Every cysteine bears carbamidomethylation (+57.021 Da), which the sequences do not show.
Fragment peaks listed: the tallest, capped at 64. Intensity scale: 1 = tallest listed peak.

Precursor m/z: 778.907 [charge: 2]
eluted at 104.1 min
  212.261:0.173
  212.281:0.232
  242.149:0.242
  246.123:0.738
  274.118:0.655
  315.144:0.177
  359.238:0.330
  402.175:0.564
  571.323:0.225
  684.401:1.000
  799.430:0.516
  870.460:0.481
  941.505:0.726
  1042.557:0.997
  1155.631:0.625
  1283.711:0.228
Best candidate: SWQLTAADLPDLAR
Chance of being right: 0.99
Modifications: none
Calculated mass: 1555.7995 Da
Intensity explained: 95%
Bond coverage: 9 of 13
Measured neutral mass: 1555.799 Da
Residues whose order the peaks leave open: S1-W2, P10-D11, L12-R14
Explained peaks:
684.401	y6+
1042.557	y10+
246.123	a2+
941.505	y9+
274.118	b2+
1155.631	y11+
402.175	b3+
799.430	y7+
870.460	y8+
359.238	y3+
242.149	int(QL)
1283.711	y12+
571.323	y5+
315.144	int(WQ)

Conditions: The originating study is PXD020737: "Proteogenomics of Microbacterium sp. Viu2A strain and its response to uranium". The sample under study is from Microbacterium sp. Recorded for this sample: strain: Viu2A. Peptides were generated by digestion with trypsin. Instrument for these spectra: Q Exactive HF.